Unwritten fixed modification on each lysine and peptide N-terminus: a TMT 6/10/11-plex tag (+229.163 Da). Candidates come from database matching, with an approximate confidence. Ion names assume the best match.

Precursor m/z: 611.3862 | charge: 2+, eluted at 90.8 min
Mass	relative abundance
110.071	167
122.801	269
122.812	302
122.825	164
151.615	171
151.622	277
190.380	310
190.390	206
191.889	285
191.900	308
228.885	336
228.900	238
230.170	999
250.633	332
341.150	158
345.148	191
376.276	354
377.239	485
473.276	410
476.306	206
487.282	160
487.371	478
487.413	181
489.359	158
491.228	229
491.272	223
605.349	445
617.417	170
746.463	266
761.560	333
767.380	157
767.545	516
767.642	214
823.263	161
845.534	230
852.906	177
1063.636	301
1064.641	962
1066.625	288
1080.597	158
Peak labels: y1+ +K = 376.276 | y2+ +I = 489.359 | y4+ +AG = 617.417 | y5+ +E = 746.463 | y6+ +V = 845.534 | b1+ +F = 377.239 | b2+ +V = 476.306 | b3+ +E = 605.349 | whole tag = 230.170
Matches:
- FVEAGIK (0.98)
Modified residues: only the fixed ones; Precursor mass error: +3.6 ppm; Matched intensity: 28%; Backbone bonds with an ion: 5 of 6; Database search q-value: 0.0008; Measured neutral mass: 1220.758 Da

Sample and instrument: Source species: Lacticaseibacillus rhamnosus. The study compares the proteomes of naturally secreted extracellular vesicles (EVs) and artificially generated cell-derived vesicles (CDVs) from a water kefir isolate of Lactobacillus rhamnosus. The vesicle types were also compared in antioxidant and anti-inflammatory cell assays. Six samples were TMT 6-plex labelled and pooled into one LC-MS/MS run. Vesicles lysed in 8 M urea, reduced with DTT, alkylated with iodoacetamide, trypsin digested, C18 desalted, TMT 6-plex labelled and pooled; nano-LC on PepMap C18 50 cm, 180 min gradient, Orbitrap Exploris 480. Conditions of this sample: strain: BS-Pro-8 (KCTC 15876BP); material: bacterial vesicles (extracellular vesicles and cell-derived vesicles, pooled); method: TMT 6-plex, nano-LC C18, Orbitrap Exploris 480; tmt channels: extracellular vesicles and cell-derived vesicles. The protease used was trypsin. MS/MS fragmentation: HCD.